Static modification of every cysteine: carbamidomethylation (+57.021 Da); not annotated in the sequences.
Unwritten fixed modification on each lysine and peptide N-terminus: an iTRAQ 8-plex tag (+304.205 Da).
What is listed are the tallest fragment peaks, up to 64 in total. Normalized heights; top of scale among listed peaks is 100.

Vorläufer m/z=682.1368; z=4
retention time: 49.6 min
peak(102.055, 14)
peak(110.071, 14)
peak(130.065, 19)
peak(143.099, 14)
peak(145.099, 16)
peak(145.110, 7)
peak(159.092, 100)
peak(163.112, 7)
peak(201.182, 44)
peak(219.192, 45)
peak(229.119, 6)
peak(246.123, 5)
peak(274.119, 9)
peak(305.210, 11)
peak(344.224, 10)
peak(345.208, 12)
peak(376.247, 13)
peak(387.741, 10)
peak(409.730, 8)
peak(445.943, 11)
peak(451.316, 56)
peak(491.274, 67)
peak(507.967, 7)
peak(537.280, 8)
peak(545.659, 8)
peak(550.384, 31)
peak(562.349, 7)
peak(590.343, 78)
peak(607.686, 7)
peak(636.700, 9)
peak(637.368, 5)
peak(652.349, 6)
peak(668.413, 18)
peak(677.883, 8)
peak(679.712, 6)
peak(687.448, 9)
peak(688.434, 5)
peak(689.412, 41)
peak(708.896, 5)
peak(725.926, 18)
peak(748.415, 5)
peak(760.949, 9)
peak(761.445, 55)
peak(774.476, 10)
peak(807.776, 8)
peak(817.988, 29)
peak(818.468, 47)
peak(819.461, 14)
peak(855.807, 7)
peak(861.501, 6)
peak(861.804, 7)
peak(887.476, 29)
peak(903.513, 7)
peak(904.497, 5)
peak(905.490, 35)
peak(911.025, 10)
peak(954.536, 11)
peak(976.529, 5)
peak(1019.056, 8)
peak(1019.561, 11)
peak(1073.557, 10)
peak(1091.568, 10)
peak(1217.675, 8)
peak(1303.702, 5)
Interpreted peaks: 451.32 is y1; 550.38 is y2; 687.45 is y3; 344.22 is y3++; 774.48 is y4; 387.74 is y4++; 903.51 is y5; 668.41 is y6++; 445.94 is y6+++; 725.93 is y7++; 761.45 is y8++; 507.97 is y8+++; 817.99 is y9++; 545.66 is y9+++; 911.03 is y10++; 607.69 is y10+++; 954.54 is y11++; 636.70 is y11+++; 1019.06 is y12++; 679.71 is y12+++; 376.25 is b1; 491.27 is b2; 590.34 is b3; 689.41 is b4; 905.49 is b6; 1091.57 is b7; 976.53 is b12++; 887.48 is b6-H2O; 1073.56 is b7-H2O; 562.35 is a3; 677.88 is precursor-NH3++++; 229.12 is int. VE; 246.12 is int. SW-CO; 274.12 is int. SW; 748.42 is int. ADKE; 102.06 is Imm-E; 110.07 is Imm-H; 159.09 is Imm-W; 305.21 is whole tag; 1019.56 is y12++ M+1
Peptide: ADVVESWIADKESHVK 99%
PTMs: only the fixed ones; Elemental formula: C101[13C]21H197N30[15N]3O36; Monoisotopic mass: 2724.5215 Da; Explained intensity: 72%; Backbone bonds with an ion: 15 of 15; Protein match: Spectrin alpha chain (C7M84_018870, A0A3R7LUE4); Position in protein: 1933-1948; Organism: Penaeus vannamei

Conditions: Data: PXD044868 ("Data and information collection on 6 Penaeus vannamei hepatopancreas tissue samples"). Taxonomy: Penaeus vannamei. Conditions of this sample: material: hepatopancreas; treatment: white spot syndrome virus infection; time: 12 h post infection. Digestion protease: trypsin. The measurements were made on Q Exactive HF.